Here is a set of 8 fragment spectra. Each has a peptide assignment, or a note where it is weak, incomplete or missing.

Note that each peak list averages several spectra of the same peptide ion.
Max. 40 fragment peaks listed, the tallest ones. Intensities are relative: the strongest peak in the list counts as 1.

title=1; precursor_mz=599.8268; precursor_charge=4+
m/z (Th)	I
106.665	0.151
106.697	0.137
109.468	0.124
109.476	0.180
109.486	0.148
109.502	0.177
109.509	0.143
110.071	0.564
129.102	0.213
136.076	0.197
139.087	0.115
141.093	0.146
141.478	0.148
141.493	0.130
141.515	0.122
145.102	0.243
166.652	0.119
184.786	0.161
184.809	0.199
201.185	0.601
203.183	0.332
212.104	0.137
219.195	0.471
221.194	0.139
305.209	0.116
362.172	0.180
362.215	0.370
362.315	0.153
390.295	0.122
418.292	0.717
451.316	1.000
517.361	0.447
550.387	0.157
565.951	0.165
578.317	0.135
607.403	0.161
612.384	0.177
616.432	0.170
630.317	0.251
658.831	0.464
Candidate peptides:
- (+304.21)-IVVSSC(+57.02)GHDGPFGATGVK(+304.21) - good
Modifications: an iTRAQ 8-plex tag on the N-terminus, carbamidomethylation on C6 and an iTRAQ 8-plex tag on K18
Monoisotopic mass: 2395.2779 Da
Explained intensity: 42%
Protein: Thiamine thiazole synthase, chloroplastic (THI1, Q38814)
Marked peaks: y1 (451.316), b1 (418.292), imm. H (110.071), b10++ (658.831), b2 (517.361), b9++ (630.317), b3 (616.432), y3 (607.403), y2 (550.387), a1 (390.295), intact tag (305.209)

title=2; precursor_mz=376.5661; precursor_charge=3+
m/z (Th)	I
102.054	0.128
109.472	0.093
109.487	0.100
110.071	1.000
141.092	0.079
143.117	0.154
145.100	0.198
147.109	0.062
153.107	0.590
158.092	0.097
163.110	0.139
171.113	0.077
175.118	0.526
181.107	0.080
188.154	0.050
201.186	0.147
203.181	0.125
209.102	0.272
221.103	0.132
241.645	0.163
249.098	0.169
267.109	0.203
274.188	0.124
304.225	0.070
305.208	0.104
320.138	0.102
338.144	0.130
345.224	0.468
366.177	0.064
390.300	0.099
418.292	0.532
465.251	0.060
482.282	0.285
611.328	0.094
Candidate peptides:
- (+304.21)-IVEHAVR - firm
Modifications: an iTRAQ 8-plex tag on the N-terminus
Monoisotopic mass: 1126.6765 Da
Explained intensity: 73%
Protein: Large ribosomal subunit protein uL13c (RPL13, Q9SYL9)
Marked peaks: imm. H (110.071), b1 (418.292), y1 (175.118), y3 (345.224), y4 (482.282), int(HA) (209.102), int(EH) (267.109), int(EH-H2O) (249.098), y4++ (241.645), int(AV-CO) (143.117), int(EHA) (338.144), imm. E (102.054), y2 (274.188), intact tag (305.208), int(EHA-H2O) (320.138), a1 (390.300), y1-NH3 (158.092), y5 (611.328), int(HA-CO) (181.107), int(AV) (171.113), int(VEH) (366.177), y4-NH3 (465.251)

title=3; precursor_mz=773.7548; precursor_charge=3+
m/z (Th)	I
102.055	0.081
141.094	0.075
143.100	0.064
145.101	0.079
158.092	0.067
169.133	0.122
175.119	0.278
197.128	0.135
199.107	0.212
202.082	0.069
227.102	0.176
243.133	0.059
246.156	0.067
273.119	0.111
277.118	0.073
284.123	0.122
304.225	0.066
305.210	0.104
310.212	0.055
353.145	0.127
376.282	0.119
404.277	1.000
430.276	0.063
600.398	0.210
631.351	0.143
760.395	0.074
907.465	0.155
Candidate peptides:
- (+304.21)-VPVLETPEGSVFESNAIAR - good
Modifications: an iTRAQ 8-plex tag on the N-terminus
Monoisotopic mass: 2318.2425 Da
Explained intensity: 89%
Protein: Probable elongation factor 1-gamma 1 (At1g09640, O04487)
Marked peaks: b1 (404.277), y1 (175.119), int(TP) (199.107), b3 (600.398), int(PE) (227.102), y8 (907.465), y6 (631.351), int(PV) (197.128), int(PV-CO) (169.133), int(PEG) (284.123), a1 (376.282), int(SNA) (273.119), intact tag (305.210), imm. E (102.055), y7 (760.395), int(FE) (277.118), int(SN) (202.082), y1-NH3 (158.092), y2 (246.156), y4 (430.276), int(LE) (243.133), int(PVL) (310.212)

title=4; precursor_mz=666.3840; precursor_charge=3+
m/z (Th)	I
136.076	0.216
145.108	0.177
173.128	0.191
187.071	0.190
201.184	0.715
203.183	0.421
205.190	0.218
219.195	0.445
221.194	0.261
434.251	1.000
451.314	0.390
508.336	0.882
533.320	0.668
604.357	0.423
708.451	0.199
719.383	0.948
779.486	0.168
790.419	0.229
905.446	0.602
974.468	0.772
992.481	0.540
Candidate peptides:
- (+304.21)-EVADADSLIASLGK(+304.21) - firm
Modifications: an iTRAQ 8-plex tag on the N-terminus and an iTRAQ 8-plex tag on K14
Monoisotopic mass: 1996.1302 Da
Explained intensity: 73%
Protein: Monodehydroascorbate reductase, chloroplastic/mitochondrial (MDAR5, P92947)
Marked peaks: b1 (434.251), b4 (719.383), y2 (508.336), b7-H2O (974.468), b2 (533.320), b6 (905.446), b7 (992.481), b3 (604.357), y1 (451.314), b5 (790.419), y4 (708.451), int(AD) (187.071), y5 (779.486)

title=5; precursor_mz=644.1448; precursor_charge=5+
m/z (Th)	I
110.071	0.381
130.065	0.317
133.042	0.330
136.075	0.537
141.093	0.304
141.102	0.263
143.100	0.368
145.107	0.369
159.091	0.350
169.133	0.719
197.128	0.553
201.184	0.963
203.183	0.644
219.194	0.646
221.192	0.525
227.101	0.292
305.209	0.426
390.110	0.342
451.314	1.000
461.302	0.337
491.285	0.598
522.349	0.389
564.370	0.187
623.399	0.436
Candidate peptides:
- (+304.21)-WAENFC(+57.02)NDPAVK(+304.21)PVMPETAK(+304.21) - tentative
Marked peaks: y1 (451.314), b1 (491.285), y3 (623.399), intact tag (305.209), y2 (522.349), imm. W (159.091), int(C(+57.02)ND) (390.110), imm. C(cam) (133.042)

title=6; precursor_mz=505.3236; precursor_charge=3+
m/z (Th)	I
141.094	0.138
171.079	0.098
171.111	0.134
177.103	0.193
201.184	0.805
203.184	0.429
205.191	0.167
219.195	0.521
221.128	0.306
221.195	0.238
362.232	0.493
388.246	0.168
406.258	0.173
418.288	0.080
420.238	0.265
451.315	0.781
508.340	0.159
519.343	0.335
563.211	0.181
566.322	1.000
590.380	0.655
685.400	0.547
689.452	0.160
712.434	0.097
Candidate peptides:
- (+304.21)-TLAVLGFGK(+304.21) - firm
Modifications: an iTRAQ 8-plex tag on the N-terminus and an iTRAQ 8-plex tag on K9
Monoisotopic mass: 1512.9489 Da
Explained intensity: 29%
Marked peaks: y1 (451.315), b3 (590.380), b2 (519.343), b1 (406.258), b4 (689.452), y2 (508.340), y4 (712.434)

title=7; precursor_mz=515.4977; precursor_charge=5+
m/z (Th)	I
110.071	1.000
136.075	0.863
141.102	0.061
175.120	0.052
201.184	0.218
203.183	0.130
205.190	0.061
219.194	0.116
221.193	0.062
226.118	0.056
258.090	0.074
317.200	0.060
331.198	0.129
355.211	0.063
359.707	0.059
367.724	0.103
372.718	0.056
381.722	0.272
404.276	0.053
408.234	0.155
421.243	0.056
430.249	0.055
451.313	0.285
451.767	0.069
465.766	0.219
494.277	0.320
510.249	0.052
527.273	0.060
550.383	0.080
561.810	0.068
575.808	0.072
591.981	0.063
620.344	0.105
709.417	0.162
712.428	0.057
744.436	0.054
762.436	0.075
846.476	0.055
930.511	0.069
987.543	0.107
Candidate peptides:
- (+304.21)-RAETPAGYPC(+57.02)IRPIHVK(+304.21) - firm
Modifications: an iTRAQ 8-plex tag on the N-terminus, carbamidomethylation on C10 and an iTRAQ 8-plex tag on K17
Monoisotopic mass: 2572.4522 Da
Explained intensity: 68%
Protein: Germin-like protein subfamily 3 member 1 (GLP1, P94040)
Marked peaks: imm. H (110.071), imm. Y (136.075), b7++ (494.277), y1 (451.313), b4++ (381.722), b6++ (465.766), b3++ (331.198), b7 (987.543), y2 (550.383), b4 (762.436), int(PC(+57.02)) (258.090), b8++ (575.808), b13+++ (591.981), int(PC(+57.02)IR) (527.273), y9++ (712.428), int(PAG) (226.118), b4-H2O++ (372.718), b5-H2O++ (421.243), b5++ (430.249)

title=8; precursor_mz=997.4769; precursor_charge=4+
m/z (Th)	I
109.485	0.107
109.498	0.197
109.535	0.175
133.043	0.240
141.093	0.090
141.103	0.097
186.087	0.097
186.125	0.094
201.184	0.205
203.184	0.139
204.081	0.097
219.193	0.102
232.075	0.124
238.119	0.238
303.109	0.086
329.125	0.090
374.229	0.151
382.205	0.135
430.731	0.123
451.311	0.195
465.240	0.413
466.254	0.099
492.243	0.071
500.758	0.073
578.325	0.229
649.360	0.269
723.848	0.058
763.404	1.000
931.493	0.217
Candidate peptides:
- (+304.21)-C(+57.02)IANPAC(+57.02)AANVAC(+57.02)LQTC(+57.02)NNRPDETEC(+57.02)QIK(+304.21) - tentative
Marked peaks: b4 (763.404), b1 (465.240), b3 (649.360), imm. C(cam) (133.043), b2 (578.325), b6 (931.493), y1 (451.311), int(AC(+57.02)) (232.075), int(AN) (186.087), int(AC(+57.02)-CO) (204.081), int(PAC(+57.02)) (329.125), int(AC(+57.02)A) (303.109)

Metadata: The sample was sourced from Arabidopsis thaliana. The data were collected using HCD fragmentation.